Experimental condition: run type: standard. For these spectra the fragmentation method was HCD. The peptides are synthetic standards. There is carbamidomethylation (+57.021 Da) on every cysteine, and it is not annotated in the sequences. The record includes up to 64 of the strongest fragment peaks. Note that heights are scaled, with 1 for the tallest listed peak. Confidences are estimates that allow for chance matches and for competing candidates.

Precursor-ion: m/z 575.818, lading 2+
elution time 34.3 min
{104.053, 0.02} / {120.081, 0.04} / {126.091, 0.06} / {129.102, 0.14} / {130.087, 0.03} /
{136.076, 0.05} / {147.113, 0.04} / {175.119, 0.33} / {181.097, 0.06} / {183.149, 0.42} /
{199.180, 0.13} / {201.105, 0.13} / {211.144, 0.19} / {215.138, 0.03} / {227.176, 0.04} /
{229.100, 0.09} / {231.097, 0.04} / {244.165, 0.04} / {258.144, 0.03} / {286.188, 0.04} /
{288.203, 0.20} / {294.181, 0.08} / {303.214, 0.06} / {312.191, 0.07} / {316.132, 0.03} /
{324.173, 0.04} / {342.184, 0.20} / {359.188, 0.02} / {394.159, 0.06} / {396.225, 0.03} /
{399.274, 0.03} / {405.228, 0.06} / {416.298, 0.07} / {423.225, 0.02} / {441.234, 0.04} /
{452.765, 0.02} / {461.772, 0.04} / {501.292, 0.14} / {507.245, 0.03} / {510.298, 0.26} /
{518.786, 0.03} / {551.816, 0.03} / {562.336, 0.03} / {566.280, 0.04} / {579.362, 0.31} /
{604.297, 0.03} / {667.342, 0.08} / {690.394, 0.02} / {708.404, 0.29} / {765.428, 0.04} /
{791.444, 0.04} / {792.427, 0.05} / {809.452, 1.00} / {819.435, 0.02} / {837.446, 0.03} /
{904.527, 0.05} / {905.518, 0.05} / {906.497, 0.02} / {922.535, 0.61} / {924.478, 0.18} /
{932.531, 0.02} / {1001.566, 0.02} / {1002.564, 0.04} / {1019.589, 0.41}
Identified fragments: 175.119 y1, 303.214 y2, 416.298 y3, 579.362 y4, 708.404 y5, 809.452 y6, 405.228 y6 2+, 922.535 y7, 461.772 y7 2+, 1019.589 y8, 510.298 y8 2+, 229.100 b2, 342.184 b3, 286.188 y2-NH3, 399.274 y3-NH3, 562.336 y4-NH3, 690.394 y5-H2O, 791.444 y6-H2O, 792.427 y6-NH3, 396.225 y6-H2O 2+, 904.527 y7-H2O, 452.765 y7-H2O 2+, 1002.564 y8-NH3, 501.292 y8-H2O 2+, 324.173 b3-H2O, 201.105 a2, 183.149 int(PL-CO), 211.144 int(PL), 215.138 int(LT), 231.097 int(TE), 294.181 int(PLT-H2O), 312.191 int(PLT), 394.159 int(TEY), 441.234 int(PLTE), 507.245 int(LTEY), 604.297 int(PLTEY), 104.053 Imm-M, 136.076 Imm-Y
Peptide: MPLTEYLKR
Reliability: 99%
Modified residues: none
Monoisotopic mass: 1149.6216 Da
Intensity explained: 79%